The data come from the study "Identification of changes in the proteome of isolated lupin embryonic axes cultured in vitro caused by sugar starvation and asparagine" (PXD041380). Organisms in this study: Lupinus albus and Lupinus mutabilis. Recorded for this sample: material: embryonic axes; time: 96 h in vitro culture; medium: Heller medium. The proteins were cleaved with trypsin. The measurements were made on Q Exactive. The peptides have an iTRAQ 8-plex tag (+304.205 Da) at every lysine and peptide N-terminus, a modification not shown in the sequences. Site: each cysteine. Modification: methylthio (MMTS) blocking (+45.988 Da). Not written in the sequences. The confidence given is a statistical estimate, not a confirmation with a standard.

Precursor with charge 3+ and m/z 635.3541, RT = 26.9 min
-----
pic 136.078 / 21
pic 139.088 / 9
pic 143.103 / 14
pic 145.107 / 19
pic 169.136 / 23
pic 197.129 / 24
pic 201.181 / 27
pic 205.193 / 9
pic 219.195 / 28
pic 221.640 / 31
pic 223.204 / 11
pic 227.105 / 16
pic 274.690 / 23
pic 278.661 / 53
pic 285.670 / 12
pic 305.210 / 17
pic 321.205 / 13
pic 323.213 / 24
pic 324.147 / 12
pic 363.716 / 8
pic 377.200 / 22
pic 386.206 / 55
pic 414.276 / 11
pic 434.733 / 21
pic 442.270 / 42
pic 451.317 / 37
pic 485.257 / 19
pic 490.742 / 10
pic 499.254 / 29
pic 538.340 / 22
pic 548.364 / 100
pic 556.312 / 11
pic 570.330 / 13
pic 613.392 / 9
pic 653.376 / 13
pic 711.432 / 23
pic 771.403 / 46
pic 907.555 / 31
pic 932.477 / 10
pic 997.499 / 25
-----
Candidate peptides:
1. HQSNPEPVYPK [99%]
Molecular formula: C72[13C]14H134N22[15N]2O24 | Precursor error: -0.4 ppm | Backbone bonds with an ion: 8 of 10 | Measured neutral mass: 1903.040 Da
Ions assigned:
-----
pic 136.078 / 21 (immonium Y)
pic 139.088 / 9 (?)
pic 143.103 / 14 (?)
pic 145.107 / 19 (?)
pic 169.136 / 23 (?)
pic 197.129 / 24 (int PV)
pic 201.181 / 27 (?)
pic 205.193 / 9 (?)
pic 219.195 / 28 (?)
pic 221.640 / 31 (b1^2)
pic 223.204 / 11 (?)
pic 227.105 / 16 (?)
pic 274.690 / 23 (y2^2)
pic 278.661 / 53 (?)
pic 285.670 / 12 (b2^2)
pic 305.210 / 17 (whole tag)
pic 321.205 / 13 (?)
pic 323.213 / 24 (?)
pic 324.147 / 12 (?)
pic 363.716 / 8 (?)
pic 377.200 / 22 (b4-H2O^2)
pic 386.206 / 55 (b4^2)
pic 414.276 / 11 (a1)
pic 434.733 / 21 (b5^2)
pic 442.270 / 42 (b1)
pic 451.317 / 37 (y1)
pic 485.257 / 19 (?)
pic 490.742 / 10 (b6-NH3^2)
pic 499.254 / 29 (b6^2)
pic 538.340 / 22 (?)
pic 548.364 / 100 (y2)
pic 556.312 / 11 (?)
pic 570.330 / 13 (b2)
pic 613.392 / 9 (?)
pic 653.376 / 13 (?)
pic 711.432 / 23 (y3)
pic 771.403 / 46 (b4)
pic 907.555 / 31 (y5)
pic 932.477 / 10 (?)
pic 997.499 / 25 (b6)
-----